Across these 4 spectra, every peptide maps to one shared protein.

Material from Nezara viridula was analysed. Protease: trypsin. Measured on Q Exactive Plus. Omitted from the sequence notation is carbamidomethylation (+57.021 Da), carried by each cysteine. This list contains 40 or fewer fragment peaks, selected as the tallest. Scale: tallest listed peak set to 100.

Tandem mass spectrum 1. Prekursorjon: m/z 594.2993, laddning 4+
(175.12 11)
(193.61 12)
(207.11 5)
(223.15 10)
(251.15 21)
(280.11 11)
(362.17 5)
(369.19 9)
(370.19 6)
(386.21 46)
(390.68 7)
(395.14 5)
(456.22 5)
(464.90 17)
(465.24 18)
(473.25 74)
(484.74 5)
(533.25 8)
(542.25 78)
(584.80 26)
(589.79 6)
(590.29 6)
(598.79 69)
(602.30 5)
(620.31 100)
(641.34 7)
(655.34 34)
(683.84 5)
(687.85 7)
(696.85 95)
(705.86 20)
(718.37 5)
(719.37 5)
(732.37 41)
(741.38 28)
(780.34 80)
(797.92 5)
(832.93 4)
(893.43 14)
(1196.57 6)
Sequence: HLHTLDHNDIITALCFSPNR
Posterior probability: 0.99
Matched peaks: 175.12: y1, 193.61: y3^2, 223.15: a2, 251.15: b2, 369.19: y3-NH3, 370.19: b3-H2O, 386.21: y3, 390.68: y6^2, 395.14: internal CFS, 456.22: y4-NH3, 473.25: y4, 484.74: b8^2, 533.25: b9-H2O^2, 542.25: b9^2, 598.79: b10^2, 602.30: y5-H2O, 620.31: y5, 655.34: b11^2, 696.85: b12-H2O^2, 705.86: b12^2, 732.37: b13-H2O^2, 741.38: b13^2, 780.34: y6, 797.92: b14^2, 893.43: y7, 1196.57: b10

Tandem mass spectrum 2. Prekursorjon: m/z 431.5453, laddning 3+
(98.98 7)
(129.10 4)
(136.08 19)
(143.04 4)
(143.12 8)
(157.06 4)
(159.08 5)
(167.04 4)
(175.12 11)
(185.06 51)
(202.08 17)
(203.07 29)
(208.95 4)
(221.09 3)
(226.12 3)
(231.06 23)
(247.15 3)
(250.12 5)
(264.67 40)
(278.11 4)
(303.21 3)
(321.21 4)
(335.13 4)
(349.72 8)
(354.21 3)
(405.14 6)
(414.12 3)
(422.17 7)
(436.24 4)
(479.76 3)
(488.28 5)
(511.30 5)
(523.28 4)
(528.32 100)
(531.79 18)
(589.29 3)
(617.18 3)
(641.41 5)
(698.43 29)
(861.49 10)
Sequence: DDSNYGIPQKR
Posterior probability: 0.99
Matched peaks: 136.08: imm Y, 175.12: y1, 202.08: internal SN, 203.07: a2, 221.09: internal YG, 226.12: internal PQ, 231.06: b2, 250.12: internal NY-CO, 264.67: y4^2, 278.11: internal NY, 303.21: y2, 321.21: y5^2, 335.13: internal NYG, 349.72: y6^2, 354.21: internal PQK, 414.12: b4-H2O, 422.17: internal SNYG, 479.76: y8-NH3^2, 488.28: y8^2, 511.30: y4-NH3, 523.28: y9-NH3^2, 528.32: y4, 531.79: y9^2, 641.41: y5, 698.43: y6, 861.49: y7

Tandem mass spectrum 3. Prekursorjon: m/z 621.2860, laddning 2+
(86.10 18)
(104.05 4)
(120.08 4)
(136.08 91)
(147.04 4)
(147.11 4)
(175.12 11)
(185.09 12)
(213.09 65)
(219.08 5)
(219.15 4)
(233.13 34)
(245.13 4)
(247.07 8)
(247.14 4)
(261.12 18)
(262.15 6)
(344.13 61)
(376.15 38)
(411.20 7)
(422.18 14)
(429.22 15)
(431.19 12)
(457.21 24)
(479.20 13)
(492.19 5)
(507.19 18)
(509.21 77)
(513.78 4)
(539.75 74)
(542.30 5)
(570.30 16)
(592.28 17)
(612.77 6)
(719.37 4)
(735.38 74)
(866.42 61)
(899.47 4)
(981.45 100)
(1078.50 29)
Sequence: YPDMILSCSR
Posterior probability: 0.99
Matched peaks: 86.10: imm L/I, 104.05: imm M, 136.08: imm Y, 175.12: y1, 185.09: internal PD-CO, 213.09: internal PD, 219.08: internal DM-CO, 233.13: a2, 247.07: internal DM, 261.12: b2, 262.15: y2, 344.13: internal PDM, 376.15: b3, 422.18: y3, 457.21: internal PDMI, 479.20: a4, 492.19: y4-NH3, 507.19: b4, 509.21: y4, 539.75: y9^2, 570.30: internal PDMIL, 612.77: prec-NH3^2, 735.38: y6, 866.42: y7, 981.45: y8, 1078.50: y9

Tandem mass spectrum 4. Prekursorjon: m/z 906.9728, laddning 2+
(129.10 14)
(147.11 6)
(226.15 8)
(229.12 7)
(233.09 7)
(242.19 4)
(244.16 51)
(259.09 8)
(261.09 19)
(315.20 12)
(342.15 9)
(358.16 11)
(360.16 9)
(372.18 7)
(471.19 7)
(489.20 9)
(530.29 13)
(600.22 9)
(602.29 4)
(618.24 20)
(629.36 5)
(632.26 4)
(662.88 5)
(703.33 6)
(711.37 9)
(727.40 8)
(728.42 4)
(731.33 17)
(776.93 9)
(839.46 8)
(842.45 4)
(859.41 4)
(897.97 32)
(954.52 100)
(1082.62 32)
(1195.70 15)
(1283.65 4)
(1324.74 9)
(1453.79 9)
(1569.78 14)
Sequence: EMVEELKPEVVSQAPK
Posterior probability: 0.99
Matched peaks: 129.10: y1-H2O, 147.11: y1, 226.15: y2-H2O, 229.12: internal VE, 233.09: a2, 242.19: internal LK, 244.16: y2, 259.09: internal EE, 261.09: b2, 315.20: y3, 342.15: b3-H2O, 358.16: internal VEE, 360.16: b3, 372.18: internal EEL, 471.19: b4-H2O, 489.20: b4, 530.29: y5, 618.24: b5, 629.36: y6, 662.88: y12^2, 703.33: a6, 727.40: y13^2, 731.33: b6, 776.93: y14^2, 839.46: y8-H2O, 842.45: y15^2, 859.41: b7, 897.97: prec-H2O^2, 954.52: y9, 1082.62: y10, 1195.70: y11, 1283.65: b11, 1324.74: y12, 1453.79: y13, 1569.78: b14

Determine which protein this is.
Small ribosomal subunit protein RACK1 (NEZAVI_LOCUS9670, A0A9P0HEB6).

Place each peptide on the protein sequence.
YPDMILSCSR (27-36), DDSNYGIPQKR (48-58), HLHTLDHNDIITALCFSPNR (226-245), EMVEELKPEVVSQAPK (265-280).

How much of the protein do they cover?
Residue count: 57 covered of 317 total (18%).